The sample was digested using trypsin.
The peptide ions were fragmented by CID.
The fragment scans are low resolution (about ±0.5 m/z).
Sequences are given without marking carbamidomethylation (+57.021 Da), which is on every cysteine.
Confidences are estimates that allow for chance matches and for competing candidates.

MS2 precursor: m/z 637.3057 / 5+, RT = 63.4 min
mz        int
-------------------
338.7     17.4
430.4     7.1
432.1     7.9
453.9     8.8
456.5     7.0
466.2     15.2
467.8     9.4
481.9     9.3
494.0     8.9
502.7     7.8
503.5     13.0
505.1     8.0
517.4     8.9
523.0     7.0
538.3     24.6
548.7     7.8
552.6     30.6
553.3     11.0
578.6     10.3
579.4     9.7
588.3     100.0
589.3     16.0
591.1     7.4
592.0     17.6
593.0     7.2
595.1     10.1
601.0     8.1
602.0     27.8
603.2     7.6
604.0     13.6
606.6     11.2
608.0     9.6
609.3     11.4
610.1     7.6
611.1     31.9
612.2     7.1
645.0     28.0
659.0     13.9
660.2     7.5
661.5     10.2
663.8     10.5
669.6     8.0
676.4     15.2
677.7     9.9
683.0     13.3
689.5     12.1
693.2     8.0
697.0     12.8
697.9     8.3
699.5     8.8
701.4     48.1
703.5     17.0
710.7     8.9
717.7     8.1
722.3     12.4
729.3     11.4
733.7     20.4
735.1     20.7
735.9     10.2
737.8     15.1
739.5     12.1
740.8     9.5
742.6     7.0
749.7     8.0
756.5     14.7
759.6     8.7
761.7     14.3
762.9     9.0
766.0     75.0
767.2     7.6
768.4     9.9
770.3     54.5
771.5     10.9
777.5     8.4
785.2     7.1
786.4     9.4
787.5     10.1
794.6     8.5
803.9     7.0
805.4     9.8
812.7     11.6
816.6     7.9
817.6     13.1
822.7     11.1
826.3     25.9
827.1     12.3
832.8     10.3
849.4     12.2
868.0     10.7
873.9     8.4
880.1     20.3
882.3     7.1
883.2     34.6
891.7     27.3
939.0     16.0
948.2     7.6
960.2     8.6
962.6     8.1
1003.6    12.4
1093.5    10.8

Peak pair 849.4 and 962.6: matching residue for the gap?
That is a gap of 113.2, so it matches leucine or isoleucine (L/I) (residue mass 113.1).

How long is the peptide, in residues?
26 residues long.

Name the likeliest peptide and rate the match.
YAELRDTINTSCDIELLAACREEFHR 99%

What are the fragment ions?
481.9: b8++; 548.7: y13+++; 552.6: y8++; 588.3: y4; 589.3: y4 iso1; 701.4: y11++; 766.0: y12++; 770.3: b13++; 849.4: b7; 880.1: y14++; 891.7: b15++; 948.2: b16++; 960.2: y15++; 962.6: b8; 1003.6: y16++ or b25+++

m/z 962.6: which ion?
Assignment for m/z 962.6: b8, i.e. the first 8 residues (YAELRDTI), charge 1+.

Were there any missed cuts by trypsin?
Count: 2. Location: after R5 and R21.

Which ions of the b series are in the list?
b7, b8, b13, b15 and b16.

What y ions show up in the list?
y4, y8, y11, y12, y13, y14 and y15.